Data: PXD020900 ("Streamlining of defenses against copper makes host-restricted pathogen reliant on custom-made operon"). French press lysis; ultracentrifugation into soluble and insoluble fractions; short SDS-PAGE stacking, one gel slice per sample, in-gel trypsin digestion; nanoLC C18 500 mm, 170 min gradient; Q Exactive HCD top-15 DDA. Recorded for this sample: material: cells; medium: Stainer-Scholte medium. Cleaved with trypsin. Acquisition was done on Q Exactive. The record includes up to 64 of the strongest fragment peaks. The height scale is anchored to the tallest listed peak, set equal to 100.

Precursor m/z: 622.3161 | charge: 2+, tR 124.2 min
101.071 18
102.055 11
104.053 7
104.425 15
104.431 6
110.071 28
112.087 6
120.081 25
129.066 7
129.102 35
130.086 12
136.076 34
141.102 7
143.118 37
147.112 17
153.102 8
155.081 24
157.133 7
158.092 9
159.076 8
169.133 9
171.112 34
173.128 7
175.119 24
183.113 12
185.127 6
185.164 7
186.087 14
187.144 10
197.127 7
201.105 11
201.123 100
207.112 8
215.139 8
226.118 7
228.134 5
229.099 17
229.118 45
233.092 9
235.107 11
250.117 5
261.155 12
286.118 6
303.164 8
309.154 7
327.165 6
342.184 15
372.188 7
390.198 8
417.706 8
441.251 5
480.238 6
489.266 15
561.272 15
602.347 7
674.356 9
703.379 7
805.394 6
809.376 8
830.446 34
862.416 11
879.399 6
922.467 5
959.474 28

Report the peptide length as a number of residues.
Residue count: 11.

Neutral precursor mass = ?
M = (m/z − 1.00728) × 2 = 1242.618 Da.

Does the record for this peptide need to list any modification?
No, none.

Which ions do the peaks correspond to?
y1 +K at 147.112, y2 +N at 261.155, y3 +E at 390.198, y4 +V at 489.266, y5 +I at 602.347, y7 +PM at 830.446, b2 +DL at 229.118, y1-18 at 129.102, y1-17 at 130.086, y3-18 at 372.188, a2 at 201.123, internal-PMI at 342.184, internal-PMIV at 441.251, imm. Q at 101.071, imm. E at 102.055, imm. M at 104.053

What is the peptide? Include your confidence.
DLGQPMIVENK (90%)

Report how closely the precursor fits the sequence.
The calculated m/z comes out at 622.3212, for an error of -8.2 ppm.